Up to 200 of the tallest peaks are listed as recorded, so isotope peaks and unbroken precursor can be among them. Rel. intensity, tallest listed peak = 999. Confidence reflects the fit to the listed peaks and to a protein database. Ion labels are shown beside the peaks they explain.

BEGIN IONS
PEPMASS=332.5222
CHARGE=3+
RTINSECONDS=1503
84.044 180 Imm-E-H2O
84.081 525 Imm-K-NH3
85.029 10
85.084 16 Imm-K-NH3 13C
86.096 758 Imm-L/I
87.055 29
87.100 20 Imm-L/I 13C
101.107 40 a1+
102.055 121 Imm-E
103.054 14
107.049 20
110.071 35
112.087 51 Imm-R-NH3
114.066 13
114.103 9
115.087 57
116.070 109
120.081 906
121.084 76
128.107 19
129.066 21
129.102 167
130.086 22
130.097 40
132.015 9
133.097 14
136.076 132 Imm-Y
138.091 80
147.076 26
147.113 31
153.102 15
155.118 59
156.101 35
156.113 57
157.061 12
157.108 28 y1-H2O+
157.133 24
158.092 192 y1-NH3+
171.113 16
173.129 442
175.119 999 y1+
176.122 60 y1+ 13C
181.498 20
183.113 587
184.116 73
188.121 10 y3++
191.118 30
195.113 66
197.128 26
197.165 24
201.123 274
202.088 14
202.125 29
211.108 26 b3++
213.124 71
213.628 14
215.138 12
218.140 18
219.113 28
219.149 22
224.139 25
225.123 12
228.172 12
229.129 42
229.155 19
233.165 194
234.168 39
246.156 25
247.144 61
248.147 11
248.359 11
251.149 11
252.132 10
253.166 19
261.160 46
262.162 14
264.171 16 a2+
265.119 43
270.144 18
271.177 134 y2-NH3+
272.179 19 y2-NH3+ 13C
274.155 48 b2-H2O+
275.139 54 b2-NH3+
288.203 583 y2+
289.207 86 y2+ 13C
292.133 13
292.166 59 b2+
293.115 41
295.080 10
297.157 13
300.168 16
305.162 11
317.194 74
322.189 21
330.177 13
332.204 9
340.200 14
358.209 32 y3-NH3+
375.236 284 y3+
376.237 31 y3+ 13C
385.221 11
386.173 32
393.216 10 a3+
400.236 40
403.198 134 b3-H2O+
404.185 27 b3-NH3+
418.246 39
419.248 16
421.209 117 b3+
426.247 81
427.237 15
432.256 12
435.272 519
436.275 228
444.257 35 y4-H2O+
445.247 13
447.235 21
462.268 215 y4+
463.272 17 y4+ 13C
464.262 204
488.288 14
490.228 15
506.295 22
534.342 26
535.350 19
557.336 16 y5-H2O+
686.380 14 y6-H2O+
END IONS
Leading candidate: KYELSSLR [0.99]
Mods: none | Formula: C44H74N12O14 | Calculated monoisotopic mass: 994.5447 Da | Precursor error: +0.0 ppm | Intensity explained: 47% | Cleavages seen: 6 of 7 | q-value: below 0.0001 | Source protein: Acetyl-coenzyme A synthetase (TGME49_266640, A0A125YT21) | Neutral mass: 994.545 Da

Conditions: Species of origin: Toxoplasma gondii ME49. Bead-bound proteins boiled in reducing buffer, partly separated on 12% Bis-Tris gel, Coomassie-stained, excised, reduced, alkylated, trypsin-digested in gel; 2 h C18 nanoLC on Orbitrap Eclipse, data-dependent HCD MS2. The sample: strain: ME49; extract: in-gel tryptic digest. Digestion: trypsin. MS instrument: Orbitrap Eclipse.